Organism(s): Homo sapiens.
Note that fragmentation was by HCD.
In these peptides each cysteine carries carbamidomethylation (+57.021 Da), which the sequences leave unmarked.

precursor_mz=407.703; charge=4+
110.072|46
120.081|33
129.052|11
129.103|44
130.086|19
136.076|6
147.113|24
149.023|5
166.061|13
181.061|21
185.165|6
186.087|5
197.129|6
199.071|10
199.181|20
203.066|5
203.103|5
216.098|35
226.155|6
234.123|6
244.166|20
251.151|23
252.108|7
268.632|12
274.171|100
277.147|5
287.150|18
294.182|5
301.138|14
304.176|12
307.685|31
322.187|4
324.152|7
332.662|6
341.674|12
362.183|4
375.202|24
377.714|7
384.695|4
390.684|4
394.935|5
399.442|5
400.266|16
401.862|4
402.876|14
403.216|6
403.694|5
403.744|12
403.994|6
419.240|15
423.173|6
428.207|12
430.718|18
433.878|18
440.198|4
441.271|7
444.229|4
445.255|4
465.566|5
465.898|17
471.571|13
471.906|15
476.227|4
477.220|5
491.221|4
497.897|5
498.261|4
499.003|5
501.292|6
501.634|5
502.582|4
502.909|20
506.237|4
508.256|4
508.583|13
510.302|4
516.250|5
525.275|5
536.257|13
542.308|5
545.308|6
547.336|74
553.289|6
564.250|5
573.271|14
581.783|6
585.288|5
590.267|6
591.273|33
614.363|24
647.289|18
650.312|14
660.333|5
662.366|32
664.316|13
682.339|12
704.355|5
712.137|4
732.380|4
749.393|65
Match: SQIHNNGQSDFRPK
Chance of being right: 99%
Modified residues: none | Chemical formula: C68H106N24O23 | Theoretical neutral mass: 1626.7863 Da | Bonds covered: 9 of 13 | Protein's organism: Homo sapiens | Precursor neutral mass: 1626.783 Da | Order not fixed by the main ion series: S1-Q2, N5-Q8
Ions assigned: 147.11 (y1), 244.17 (y2), 400.27 (y3), 547.34 (y4), 274.17 (y4++), 662.37 (y5), 749.39 (y6), 375.20 (y6++), 581.78 (y10++), 650.31 (y11++), 433.88 (y11+++), 471.57 (y12+++), 216.10 (b2), 129.10 (y1-H2O), 130.09 (y1-NH3), 226.16 (y2-H2O), 430.72 (y7-NH3++), 516.25 (y9-NH3++), 573.27 (y10-NH3++), 199.07 (b2-NH3), 186.09 (internal-GQ), 203.07 (internal-SD), 251.15 (internal-IH), 252.11 (internal-HN), 304.18 (internal-FR), 423.17 (internal-HNNG), 506.24 (internal-SDFR), 110.07 (Imm-H), 120.08 (Imm-F), 471.91 (y12+++ isotope)